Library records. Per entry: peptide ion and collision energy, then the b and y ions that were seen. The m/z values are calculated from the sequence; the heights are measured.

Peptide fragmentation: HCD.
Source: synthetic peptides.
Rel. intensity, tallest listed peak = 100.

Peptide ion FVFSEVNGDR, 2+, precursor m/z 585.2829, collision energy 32
[175.119,13%] <y1>
[247.144,32%] <b2>
[290.146,1%] <y2>
[347.167,3%] <y3>
[394.213,2%] <b3>
[461.210,12%] <y4>
[462.215,3%] <y8++>
[481.245,1%] <b4>
[560.279,21%] <y5>
[610.287,1%] <b5>
[689.321,18%] <y6>
[776.353,46%] <y7>
[923.422,100%] <y8>
[1022.490,5%] <y9>

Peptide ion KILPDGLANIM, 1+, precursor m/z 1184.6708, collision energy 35
[242.186,5%] <b2>
[263.142,8%] <y2>
[355.270,46%] <b3>
[377.185,3%] <y3>
[448.222,5%] <y4>
[561.307,2%] <y5>
[567.350,62%] <b5>
[618.328,7%] <y6>
[624.372,18%] <b6>
[737.456,47%] <b7>
[808.493,50%] <b8>
[830.408,100%] <y8>
[922.536,53%] <b9>
[943.492,30%] <y9>
[1035.620,43%] <b10>

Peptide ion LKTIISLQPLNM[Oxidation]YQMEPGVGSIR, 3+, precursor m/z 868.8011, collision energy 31
[175.119,14%] <y1>
[242.186,11%] <b2>
[288.203,3%] <y2>
[343.203,11%] <y7++>
[432.257,17%] <y4>
[456.318,9%] <b4>
[531.325,4%] <y5>
[569.402,10%] <b5>
[588.346,6%] <y6>
[685.399,100%] <y7>
[749.345,3%] <y13++>
[769.518,6%] <b7>
[814.442,29%] <y8>
[854.413,21%] <y15++>
[897.577,17%] <b8>
[945.482,44%] <y9>
[1073.541,23%] <y10>
[1221.757,3%] <b11>
[1236.604,11%] <y11>
[1383.640,3%] <y12>
[1497.682,6%] <y13>

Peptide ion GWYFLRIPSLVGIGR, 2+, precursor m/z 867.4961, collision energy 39
[175.119,42%] <y1>
[232.140,14%] <y2>
[244.108,100%] <b2>
[345.224,4%] <y3>
[399.745,1%] <y8++>
[402.246,14%] <y4>
[407.171,56%] <b3>
[501.314,9%] <y5>
[517.285,1%] <b8++>
[534.338,4%] <y10++>
[554.240,11%] <b4>
[560.801,2%] <b9++>
[590.880,5%] <y11++>
[614.398,4%] <y6>
[617.343,1%] <b10++>
[664.414,6%] <y12++>
[667.324,5%] <b5>
[695.388,1%] <b12++>
[701.430,5%] <y7>
[745.946,6%] <y13++>
[798.483,94%] <y8>
[823.425,25%] <b6>
[838.985,2%] <y14++>
[911.567,37%] <y9>
[936.509,8%] <b7>
[1067.668,1%] <y10>
[1120.594,8%] <b9>
[1233.678,15%] <b10>
[1332.746,6%] <b11>
[1389.768,17%] <b12>
[1502.852,2%] <b13>
[1559.873,5%] <b14>

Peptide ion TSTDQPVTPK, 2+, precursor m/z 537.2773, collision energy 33
[147.113,38%] <y1>
[189.087,51%] <b2>
[244.166,100%] <y2>
[345.213,30%] <y3>
[541.334,73%] <y5>
[669.393,22%] <y6>
[784.420,29%] <y7>
[885.468,49%] <y8>

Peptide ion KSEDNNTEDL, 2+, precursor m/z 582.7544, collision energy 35
[132.102,100%] <y1>
[247.129,89%] <y2>
[688.290,29%] <b6>
[789.337,24%] <b7>
[918.380,35%] <b8>
[1033.407,53%] <b9>

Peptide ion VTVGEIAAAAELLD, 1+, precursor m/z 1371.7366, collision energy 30
[201.123,19%] <b2>
[357.213,12%] <b4>
[486.256,47%] <b5>
[599.340,38%] <b6>
[670.377,57%] <b7>
[741.414,77%] <b8>
[812.451,100%] <b9>
[883.488,63%] <b10>
[1012.531,50%] <b11>